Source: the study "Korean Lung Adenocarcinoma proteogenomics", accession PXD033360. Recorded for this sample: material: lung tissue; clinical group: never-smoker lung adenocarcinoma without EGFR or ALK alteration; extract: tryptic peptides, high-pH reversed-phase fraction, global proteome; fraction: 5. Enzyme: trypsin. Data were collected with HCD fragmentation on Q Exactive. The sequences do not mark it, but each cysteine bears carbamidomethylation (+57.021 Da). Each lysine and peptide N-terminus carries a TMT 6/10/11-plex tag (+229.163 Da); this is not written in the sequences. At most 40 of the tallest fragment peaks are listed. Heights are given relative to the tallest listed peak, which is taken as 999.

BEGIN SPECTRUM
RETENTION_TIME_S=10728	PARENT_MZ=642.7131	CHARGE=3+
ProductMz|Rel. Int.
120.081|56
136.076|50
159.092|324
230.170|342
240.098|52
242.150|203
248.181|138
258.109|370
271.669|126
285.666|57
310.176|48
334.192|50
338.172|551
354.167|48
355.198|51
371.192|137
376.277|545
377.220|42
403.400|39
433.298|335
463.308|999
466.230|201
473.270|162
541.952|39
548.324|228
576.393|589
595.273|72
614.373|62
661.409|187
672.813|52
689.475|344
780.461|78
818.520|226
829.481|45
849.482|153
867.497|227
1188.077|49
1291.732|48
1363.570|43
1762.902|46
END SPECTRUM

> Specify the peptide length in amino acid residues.
The peptide has 13 residues.

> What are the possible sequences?
GWPPLSWLVIDGK
ID confidence: 0.99
Runners-up: nothing close

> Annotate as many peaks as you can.
159.092 = imm W; 230.170 = whole tag; 376.277 = y1; 433.298 = y2; 473.270 = b2; 548.324 = y3; 661.409 = y4; 780.461 = b5; 849.482 = b6-18; 867.497 = b6

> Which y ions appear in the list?
y1, y2, y3 and y4.

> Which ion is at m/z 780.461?
Identity of m/z 780.461: b5 - the first 5 residues (GWPPL), charge 1+.

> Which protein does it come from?
Disco-interacting protein 2 homolog A (DIP2A, Q14689), residues 477 to 489.

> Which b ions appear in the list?
b2, b5 and b6.